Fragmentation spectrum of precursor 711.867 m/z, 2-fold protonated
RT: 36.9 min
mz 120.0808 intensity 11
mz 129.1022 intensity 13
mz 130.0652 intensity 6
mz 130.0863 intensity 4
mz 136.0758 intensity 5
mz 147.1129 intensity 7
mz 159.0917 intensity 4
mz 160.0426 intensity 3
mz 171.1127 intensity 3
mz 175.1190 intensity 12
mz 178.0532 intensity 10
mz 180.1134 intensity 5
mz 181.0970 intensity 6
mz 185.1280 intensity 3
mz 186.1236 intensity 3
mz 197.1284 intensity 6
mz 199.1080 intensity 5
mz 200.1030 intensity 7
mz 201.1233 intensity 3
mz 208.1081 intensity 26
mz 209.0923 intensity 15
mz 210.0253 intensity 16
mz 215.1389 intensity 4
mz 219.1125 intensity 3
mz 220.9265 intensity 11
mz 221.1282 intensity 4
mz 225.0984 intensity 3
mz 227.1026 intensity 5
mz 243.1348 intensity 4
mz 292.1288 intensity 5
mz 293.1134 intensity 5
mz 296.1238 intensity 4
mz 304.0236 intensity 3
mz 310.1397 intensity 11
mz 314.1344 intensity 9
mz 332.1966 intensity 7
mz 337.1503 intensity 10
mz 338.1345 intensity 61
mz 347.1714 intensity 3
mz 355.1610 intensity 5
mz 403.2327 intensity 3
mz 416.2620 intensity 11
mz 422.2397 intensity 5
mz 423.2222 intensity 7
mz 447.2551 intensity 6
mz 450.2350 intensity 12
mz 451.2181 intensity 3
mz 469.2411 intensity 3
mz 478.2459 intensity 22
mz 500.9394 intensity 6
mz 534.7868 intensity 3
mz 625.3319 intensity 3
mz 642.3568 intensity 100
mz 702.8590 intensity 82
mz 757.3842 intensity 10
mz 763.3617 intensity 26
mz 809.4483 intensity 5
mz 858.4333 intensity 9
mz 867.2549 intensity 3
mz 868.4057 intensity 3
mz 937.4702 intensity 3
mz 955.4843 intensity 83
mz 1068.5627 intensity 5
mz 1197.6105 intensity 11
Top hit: QPELPTDPEGALR (99%)
PTMs: none
Elemental formula: C61H99N17O22
Theoretical neutral mass: 1421.7151 Da
Explained intensity: 74%
Bonds covered: 8 of 12
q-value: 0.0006
Protein match: Protein phosphatase 1F (PPM1F, P49593)
Precursor neutral mass: 1421.719 Da
Stretches of unproven order: Q1-P2, P8-E9, G10-L12
Annotated peaks: y1 (175.1190) | y4 (416.2620) | y6 (642.3568) | y7 (757.3842) | y8 (858.4333) | y9 (955.4843) | y9 2+ (478.2459) | y10 (1068.5627) | y10 2+ (534.7868) | y11 (1197.6105) | b3 (355.1610) | y6-NH3 (625.3319) | y9-H2O (937.4702) | y9-H2O 2+ (469.2411) | b2-H2O (208.1081) | b2-NH3 (209.0923) | b3-H2O (337.1503) | b3-NH3 (338.1345) | b4-H2O (450.2350) | b4-NH3 (451.2181) | b7-H2O (763.3617) | parent-H2O 2+ (702.8590) | internal-PT-CO (171.1127) | internal-PT-H2O (181.0970) | internal-AL (185.1280) | internal-PT (199.1080) | internal-EL-CO (215.1389) | internal-PE (227.1026) | internal-EL (243.1348) | internal-PTD-H2O (296.1238) | internal-PTD (314.1344)

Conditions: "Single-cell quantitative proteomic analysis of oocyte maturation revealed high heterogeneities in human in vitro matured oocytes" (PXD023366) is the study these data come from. This sample is of Homo sapiens origin. Proteolysis: trypsin. How were the spectra acquired? On Q Exactive HF, using HCD.